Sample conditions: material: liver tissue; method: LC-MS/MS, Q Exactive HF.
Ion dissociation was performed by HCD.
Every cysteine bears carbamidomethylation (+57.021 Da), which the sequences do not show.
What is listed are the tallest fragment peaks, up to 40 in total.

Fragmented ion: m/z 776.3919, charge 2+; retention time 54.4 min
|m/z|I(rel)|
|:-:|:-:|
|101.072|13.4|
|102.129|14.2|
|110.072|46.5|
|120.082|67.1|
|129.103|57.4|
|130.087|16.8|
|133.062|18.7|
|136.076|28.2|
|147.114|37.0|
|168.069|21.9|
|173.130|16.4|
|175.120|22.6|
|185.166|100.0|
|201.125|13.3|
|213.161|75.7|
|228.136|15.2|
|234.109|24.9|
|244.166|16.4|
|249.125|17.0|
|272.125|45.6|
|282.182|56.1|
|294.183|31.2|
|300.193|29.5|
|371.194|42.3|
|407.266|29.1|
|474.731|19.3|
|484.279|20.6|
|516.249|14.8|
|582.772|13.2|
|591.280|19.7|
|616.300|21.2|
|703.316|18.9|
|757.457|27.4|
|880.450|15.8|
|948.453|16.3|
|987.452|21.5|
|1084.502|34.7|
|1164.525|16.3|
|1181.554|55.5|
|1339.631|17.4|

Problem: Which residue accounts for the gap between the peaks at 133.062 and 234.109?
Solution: Measured gap 101.047 versus residue mass 101.048: a match to threonine (T).

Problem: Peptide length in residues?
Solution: 14 residues.

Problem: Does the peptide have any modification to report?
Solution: Nope.

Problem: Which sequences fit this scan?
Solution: VLSAPPHFHFGQTN
Probability correct: 99%
Alternatives: -

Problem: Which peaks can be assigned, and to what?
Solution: 101.07 is imm. Q, 110.07 is imm. H, 120.08 is imm. F, 133.06 is y1, 173.13 is int. LS-CO, 185.17 is a2, 201.13 is int. LS, 213.16 is b2, 234.11 is y2, 282.18 is b3-H2O, 300.19 is b3, 582.77 is y10-NH3++, 591.28 is y10++, 616.30 is int. PPHFH, 703.32 is y6, 987.45 is y8, 1084.50 is y9, 1164.53 is y10-NH3, 1181.55 is y10, 1339.63 is y12

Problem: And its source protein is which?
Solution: Elongation factor 1-gamma (EEF1G, P26641), residues 31 to 44.

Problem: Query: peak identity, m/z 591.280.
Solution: The annotation at m/z 591.280 is y10++, which stands for the last 10 residues (PPHFHFGQTN), charge 2+.